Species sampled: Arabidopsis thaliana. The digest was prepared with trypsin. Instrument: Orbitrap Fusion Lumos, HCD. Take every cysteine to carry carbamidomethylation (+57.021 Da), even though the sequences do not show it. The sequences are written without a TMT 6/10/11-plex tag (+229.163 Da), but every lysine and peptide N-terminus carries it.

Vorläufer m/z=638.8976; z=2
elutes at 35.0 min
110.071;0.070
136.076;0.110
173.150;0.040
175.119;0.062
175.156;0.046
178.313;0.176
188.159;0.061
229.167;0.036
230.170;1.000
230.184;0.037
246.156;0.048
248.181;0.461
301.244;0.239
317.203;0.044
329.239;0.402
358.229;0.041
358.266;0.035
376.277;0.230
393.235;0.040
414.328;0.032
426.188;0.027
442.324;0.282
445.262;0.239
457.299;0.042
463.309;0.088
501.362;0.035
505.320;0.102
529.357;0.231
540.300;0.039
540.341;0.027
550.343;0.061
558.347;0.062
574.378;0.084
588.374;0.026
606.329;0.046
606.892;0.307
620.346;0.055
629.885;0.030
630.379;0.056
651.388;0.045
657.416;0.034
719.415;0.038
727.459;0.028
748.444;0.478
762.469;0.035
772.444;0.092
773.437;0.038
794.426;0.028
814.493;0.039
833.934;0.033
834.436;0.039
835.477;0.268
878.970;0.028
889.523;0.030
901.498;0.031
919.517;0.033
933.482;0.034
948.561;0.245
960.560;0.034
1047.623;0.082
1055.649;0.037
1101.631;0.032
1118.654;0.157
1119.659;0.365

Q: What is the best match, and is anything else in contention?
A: VLSPTSSK, very strong, 99%

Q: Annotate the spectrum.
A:
230.17 → whole tag
301.24 → a1
329.24 → b1
358.27 → y1-H2O
376.28 → y1
414.33 → a2
442.32 → b2
463.31 → y2
501.36 → a3
529.36 → b3
550.34 → y3
651.39 → y4
727.46 → b5
748.44 → y5
814.49 → b6
835.48 → y6
948.56 → y7

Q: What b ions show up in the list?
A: b1, b2, b3, b5 and b6.